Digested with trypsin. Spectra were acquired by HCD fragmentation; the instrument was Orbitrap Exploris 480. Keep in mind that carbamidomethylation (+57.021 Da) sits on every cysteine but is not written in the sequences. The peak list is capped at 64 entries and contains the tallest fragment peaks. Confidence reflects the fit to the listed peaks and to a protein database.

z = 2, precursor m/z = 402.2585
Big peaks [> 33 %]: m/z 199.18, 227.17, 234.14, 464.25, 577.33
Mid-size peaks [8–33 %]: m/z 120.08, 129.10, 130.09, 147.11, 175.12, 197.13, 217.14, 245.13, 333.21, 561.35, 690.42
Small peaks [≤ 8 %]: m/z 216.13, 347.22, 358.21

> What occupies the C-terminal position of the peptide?
The residue is lysine (K).

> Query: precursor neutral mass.
Applying (m/z − 1.00728) × 2 yields 802.502 Da.

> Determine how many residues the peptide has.
7 residues long.

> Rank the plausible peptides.
LLIMVSK, probability 99%

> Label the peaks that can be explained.
y(1)-H2O (129.10), y(1)-NH3 (130.09), y(1) (147.11), a(2) (199.18), y(2)-H2O (216.13), IM-CO internal (217.14), b(2) (227.17), y(2) (234.14), IM internal (245.13), y(3) (333.21), y(4) (464.25), y(5) (577.33), y(6) (690.42)

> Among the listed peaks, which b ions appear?
b2.